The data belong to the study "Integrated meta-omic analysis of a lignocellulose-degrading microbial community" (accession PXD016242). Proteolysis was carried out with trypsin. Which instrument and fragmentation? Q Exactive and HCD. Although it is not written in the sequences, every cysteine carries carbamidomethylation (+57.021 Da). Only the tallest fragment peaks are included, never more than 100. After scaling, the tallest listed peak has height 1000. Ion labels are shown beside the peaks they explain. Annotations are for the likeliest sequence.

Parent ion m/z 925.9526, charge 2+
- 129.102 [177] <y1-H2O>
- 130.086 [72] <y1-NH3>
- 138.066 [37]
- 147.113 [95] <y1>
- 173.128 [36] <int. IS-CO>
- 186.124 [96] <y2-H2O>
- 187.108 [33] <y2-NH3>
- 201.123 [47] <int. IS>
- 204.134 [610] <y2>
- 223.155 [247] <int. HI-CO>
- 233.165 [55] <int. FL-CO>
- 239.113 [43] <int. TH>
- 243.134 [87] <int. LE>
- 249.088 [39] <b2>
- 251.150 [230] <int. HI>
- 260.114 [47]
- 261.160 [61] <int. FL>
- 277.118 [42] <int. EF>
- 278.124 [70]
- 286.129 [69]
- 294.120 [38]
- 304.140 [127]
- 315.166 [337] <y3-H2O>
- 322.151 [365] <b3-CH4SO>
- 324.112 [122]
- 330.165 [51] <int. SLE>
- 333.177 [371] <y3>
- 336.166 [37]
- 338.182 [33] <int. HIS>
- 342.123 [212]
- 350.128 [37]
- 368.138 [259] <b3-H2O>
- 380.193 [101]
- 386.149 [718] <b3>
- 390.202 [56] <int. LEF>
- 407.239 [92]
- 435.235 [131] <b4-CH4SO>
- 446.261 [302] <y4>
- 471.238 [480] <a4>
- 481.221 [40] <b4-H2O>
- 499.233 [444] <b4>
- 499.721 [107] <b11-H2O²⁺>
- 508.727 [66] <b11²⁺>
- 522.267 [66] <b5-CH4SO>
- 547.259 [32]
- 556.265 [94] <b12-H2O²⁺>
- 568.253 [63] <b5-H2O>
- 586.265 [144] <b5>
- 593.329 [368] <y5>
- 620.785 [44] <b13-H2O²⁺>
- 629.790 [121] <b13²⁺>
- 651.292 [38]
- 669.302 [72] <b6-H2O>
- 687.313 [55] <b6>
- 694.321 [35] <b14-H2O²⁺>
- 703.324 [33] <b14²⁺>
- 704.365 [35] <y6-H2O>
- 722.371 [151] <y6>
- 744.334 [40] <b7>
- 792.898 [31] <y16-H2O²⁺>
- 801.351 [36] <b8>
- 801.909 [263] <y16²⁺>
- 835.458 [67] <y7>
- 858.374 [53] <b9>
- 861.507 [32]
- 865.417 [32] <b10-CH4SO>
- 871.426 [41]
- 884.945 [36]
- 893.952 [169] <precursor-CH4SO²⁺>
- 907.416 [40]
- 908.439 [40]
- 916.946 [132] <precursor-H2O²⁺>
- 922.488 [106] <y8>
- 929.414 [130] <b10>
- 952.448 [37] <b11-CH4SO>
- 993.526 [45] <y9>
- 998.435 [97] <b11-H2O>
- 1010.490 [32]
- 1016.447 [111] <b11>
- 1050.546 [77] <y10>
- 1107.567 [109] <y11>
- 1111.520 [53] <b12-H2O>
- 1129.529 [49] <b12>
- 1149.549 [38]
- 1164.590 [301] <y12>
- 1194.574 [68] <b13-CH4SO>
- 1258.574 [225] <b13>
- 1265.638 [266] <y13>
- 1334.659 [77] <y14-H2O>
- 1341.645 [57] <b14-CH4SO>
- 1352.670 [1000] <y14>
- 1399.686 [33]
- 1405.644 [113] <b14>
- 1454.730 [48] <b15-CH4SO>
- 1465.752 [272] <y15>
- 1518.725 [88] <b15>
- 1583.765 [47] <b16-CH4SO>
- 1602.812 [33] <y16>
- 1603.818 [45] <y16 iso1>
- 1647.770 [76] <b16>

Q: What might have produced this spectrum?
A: M(+15.99)THISTGGGASLEFLEGK
Estimated probability: 0.99
Other candidates: n/a

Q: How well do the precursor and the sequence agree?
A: From the calculated m/z, 925.9513, an error of +1.4 ppm follows.

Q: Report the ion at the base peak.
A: The identity of the m/z 1352.670 peak is y14: the last 14 residues (STGGGASLEFLEGK), charge 1+.